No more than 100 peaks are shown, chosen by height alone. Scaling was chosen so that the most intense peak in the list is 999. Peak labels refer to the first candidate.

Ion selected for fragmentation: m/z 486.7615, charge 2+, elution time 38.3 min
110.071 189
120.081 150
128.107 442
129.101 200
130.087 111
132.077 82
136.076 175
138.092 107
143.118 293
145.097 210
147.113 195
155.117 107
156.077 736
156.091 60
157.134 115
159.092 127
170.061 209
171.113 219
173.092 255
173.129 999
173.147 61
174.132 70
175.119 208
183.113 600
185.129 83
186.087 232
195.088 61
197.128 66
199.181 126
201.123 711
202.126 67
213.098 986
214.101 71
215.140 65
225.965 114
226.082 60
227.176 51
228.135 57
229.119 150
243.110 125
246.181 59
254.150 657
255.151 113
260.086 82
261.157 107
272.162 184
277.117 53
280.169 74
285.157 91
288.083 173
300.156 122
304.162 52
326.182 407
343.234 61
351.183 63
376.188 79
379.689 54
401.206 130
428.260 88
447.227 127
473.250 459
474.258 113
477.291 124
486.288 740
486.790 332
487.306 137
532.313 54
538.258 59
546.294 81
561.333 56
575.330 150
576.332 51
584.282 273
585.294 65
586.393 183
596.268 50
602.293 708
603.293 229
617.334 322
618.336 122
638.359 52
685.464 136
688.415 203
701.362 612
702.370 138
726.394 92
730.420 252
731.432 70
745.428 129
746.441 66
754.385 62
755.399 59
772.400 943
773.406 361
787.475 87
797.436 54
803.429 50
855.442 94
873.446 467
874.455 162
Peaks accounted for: y1 (156.077), y2 (213.098), y3 (326.182), y4 (473.250), y5 (602.293), y6 (701.362), y6^2+ (351.183), y7 (772.400), y8 (873.446), b2 (201.123), b3 (272.162), y2-H2O (195.088), y5-H2O (584.282), y7-H2O (754.385), y8-H2O (855.442), b2-H2O (183.113), b3-H2O (254.150), a2 (173.129), int AV-CO (143.118), int TA-CO (145.097), int AV (171.113), int TA (173.092), int VE (229.119), int EF (277.117), int AVE (300.156), int VEF (376.188), int TAVE (401.206), int AVEF (447.227), Imm-H (110.071), Imm-F (120.081), a2 isotope (174.132), b2 isotope (202.126), y2 isotope (214.101), b3-H2O isotope (255.151), y5 isotope (603.293), y6 isotope (702.370), y7 isotope (773.406), y8 isotope (874.455)
Proposed sequence: VTAVEFLGH, firm
PTMs: none
Calculated monoisotopic mass: 971.5076 Da
Cleavages seen: 8 of 8
Neutral mass: 971.508 Da
Cleavage: one end was not made by the enzyme
Stretches of unproven order: none

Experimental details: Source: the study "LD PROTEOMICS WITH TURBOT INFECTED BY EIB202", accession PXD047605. This sample is of Scophthalmus maximus origin. Recorded for this sample: material: liver lipid droplets; time: 48 hours post-injection; treatment: PBS injection (control). Proteins were subjected to digestion with trypsin. Peptides were fragmented with HCD and the spectra were recorded on Q Exactive HF.